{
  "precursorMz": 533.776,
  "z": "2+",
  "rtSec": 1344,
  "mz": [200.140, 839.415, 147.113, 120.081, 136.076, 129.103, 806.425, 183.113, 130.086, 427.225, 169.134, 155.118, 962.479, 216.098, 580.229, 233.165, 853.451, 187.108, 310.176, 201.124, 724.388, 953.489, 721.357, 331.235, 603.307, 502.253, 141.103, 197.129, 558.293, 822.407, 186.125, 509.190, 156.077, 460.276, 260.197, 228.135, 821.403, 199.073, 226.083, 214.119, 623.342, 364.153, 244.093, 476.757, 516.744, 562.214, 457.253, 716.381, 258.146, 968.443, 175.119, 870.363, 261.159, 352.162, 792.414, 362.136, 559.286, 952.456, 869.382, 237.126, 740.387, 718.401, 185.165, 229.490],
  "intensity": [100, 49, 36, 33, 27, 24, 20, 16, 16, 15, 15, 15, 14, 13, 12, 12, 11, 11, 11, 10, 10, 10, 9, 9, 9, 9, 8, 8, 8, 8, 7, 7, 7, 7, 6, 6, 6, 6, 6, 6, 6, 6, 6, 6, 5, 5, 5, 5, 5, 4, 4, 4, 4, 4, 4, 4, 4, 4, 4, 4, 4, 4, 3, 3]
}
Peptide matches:
1. NIDTYEAIK (prob. 99%)
Chemical formula: C47H75N11O17 | Theoretical neutral mass: 1065.5342 Da | Cleavages seen: 8 of 8 | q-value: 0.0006 | Observed mass: 1065.537 Da
Annotation:
ion	m/z
a2	200.140
y7	839.415
y1	147.113
imm. Y	136.076
y1-H2O	129.103
y1-NH3	130.086
y6	724.388
y3	331.235
internal DTYE	509.190
y4	460.276
y2	260.197
b2	228.135
y7-H2O	821.403
y5	623.342
internal YEA	364.153
y8 2+	476.757

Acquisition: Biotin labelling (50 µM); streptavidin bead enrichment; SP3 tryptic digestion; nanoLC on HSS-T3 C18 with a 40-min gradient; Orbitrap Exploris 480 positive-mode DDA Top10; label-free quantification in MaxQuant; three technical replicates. Sample details: organism: Plasmodium falciparum; strain: NF54; extract: streptavidin pull-down of biotinylated proteins; method: nanoLC-MS/MS Orbitrap Exploris 480 DDA positive mode. Proteolytic enzyme: trypsin. Fragmentation was carried out by HCD.